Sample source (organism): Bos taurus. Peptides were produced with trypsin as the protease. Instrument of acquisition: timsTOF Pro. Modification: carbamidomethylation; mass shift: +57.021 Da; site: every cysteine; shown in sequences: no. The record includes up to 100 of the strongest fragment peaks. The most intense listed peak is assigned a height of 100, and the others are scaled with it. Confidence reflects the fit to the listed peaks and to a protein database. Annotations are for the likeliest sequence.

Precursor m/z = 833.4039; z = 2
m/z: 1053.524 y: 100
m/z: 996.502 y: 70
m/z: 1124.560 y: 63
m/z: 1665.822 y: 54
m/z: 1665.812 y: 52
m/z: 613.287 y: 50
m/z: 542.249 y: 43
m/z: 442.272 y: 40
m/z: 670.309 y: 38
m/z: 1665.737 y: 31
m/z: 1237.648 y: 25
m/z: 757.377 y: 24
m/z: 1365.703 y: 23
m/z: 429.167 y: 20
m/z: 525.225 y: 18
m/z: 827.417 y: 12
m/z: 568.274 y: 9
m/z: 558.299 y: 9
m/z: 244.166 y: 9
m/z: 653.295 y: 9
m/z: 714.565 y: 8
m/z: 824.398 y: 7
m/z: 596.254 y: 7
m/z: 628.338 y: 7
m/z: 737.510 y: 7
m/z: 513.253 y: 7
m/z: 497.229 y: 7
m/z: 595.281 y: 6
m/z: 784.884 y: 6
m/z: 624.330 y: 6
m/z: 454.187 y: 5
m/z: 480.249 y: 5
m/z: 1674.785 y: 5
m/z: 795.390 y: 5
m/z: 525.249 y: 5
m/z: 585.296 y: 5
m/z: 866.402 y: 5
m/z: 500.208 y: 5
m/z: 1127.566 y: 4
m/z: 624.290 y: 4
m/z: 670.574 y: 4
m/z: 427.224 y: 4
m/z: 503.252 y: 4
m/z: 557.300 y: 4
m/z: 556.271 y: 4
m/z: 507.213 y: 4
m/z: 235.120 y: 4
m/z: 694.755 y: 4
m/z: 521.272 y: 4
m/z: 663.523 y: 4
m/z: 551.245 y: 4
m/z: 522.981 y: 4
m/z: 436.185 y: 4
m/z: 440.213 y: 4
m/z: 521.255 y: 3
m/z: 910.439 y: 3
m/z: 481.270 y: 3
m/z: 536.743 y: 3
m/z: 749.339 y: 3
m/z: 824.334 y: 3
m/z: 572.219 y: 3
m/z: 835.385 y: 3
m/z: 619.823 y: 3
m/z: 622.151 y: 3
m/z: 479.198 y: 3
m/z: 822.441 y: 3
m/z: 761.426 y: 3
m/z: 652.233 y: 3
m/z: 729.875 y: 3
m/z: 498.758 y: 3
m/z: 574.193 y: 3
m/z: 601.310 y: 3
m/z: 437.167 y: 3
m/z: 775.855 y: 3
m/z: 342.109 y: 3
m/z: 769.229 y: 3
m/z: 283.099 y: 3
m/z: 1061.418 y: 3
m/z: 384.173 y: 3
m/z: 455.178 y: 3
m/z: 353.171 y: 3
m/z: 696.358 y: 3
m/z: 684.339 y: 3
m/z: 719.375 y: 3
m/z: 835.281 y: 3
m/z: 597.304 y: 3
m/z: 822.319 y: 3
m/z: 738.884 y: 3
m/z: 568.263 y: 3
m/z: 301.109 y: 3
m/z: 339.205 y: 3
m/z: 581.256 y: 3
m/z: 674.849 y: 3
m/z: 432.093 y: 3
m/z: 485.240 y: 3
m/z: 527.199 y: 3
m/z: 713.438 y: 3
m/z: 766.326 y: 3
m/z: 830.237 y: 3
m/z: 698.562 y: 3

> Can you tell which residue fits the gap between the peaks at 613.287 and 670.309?
Gap 57.022: glycine (G), residue mass 57.021.

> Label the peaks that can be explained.
442.272 y4, 557.300 y5, 628.338 y6, 757.377 y7, 996.502 y10, 498.758 y10(2+), 1053.524 y11, 1124.560 y12, 1237.648 y13, 1365.703 y14, 301.109 b4, 429.167 b5, 542.249 b6, 613.287 b7, 670.309 b8, 674.849 y14-NH3(2+), 283.099 b4-H2O, 525.225 b6-NH3, 595.281 b7-H2O, 596.254 b7-NH3, 653.295 b8-NH3, 749.339 b9-H2O, 585.296 a7, 824.398 prec-H2O(2+), 1665.812 prec, 440.213 int PAAEA

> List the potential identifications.
DGGAQLAGPAAEADPLGR
Confidence: 99%

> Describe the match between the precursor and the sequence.
Against the calculated m/z of 833.4132, the error is -11.1 ppm.

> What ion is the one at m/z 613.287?
The peak at m/z 613.287 belongs to b7, i.e. the first 7 residues (DGGAQLA), charge 1+.